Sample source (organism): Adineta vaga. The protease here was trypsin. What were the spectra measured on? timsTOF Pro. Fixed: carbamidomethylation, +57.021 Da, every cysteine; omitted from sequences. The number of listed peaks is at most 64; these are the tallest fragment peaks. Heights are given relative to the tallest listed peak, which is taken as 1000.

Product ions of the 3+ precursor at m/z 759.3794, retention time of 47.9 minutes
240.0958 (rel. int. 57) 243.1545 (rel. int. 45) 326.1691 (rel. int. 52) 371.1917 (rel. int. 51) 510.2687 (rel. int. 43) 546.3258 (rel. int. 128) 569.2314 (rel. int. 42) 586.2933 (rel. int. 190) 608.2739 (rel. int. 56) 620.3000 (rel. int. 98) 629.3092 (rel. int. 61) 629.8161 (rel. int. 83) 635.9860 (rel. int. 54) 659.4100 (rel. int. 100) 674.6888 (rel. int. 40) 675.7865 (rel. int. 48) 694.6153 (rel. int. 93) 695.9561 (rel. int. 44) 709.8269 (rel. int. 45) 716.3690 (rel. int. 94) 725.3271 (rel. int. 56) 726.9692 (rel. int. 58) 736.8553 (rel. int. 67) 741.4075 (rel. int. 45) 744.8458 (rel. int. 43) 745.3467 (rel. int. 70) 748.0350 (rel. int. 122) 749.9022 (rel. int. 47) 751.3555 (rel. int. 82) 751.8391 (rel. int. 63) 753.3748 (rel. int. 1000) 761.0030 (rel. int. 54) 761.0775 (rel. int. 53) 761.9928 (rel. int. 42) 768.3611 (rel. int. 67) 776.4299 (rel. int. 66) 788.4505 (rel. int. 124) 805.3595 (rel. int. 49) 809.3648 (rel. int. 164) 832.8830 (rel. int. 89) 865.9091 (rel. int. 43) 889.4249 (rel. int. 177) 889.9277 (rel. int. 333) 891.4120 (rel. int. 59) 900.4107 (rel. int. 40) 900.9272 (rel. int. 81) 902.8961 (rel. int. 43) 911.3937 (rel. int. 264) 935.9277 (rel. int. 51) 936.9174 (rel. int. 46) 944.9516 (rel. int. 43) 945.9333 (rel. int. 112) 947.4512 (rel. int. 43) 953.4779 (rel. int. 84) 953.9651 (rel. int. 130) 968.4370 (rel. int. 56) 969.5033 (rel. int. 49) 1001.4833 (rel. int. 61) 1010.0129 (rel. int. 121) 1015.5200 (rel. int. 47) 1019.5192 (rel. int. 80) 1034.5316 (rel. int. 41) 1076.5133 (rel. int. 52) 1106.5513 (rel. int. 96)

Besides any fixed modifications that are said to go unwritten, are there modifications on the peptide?
No.

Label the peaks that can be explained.
240.0958: b2-H2O
371.1917: b3
510.2687: y9(2+)
546.3258: y5
620.3000: b10-H2O(2+)
629.3092: b10(2+)
629.8161: b10(2+) 13C
635.9860: y16(3+)
659.4100: y6
716.3690: y18(3+)
741.4075: b6
744.8458: b12(2+)
745.3467: b12(2+) 13C
753.3748: precursor-H2O(3+)
768.3611: y13(2+)
788.4505: y7
809.3648: b13(2+)
832.8830: y14(2+)
865.9091: b14(2+)
889.4249: y15(2+)
889.9277: y15(2+) 13C
900.4107: b15-H2O(2+)
935.9277: b16-H2O(2+)
944.9516: b16(2+)
953.4779: y16(2+)
1001.4833: b17(2+)
1010.0129: y17(2+)
1015.5200: b8-H2O
1019.5192: y9
1106.5513: y10

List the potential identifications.
* EQLKLEYEHSCAELSALQK - near certain, 99%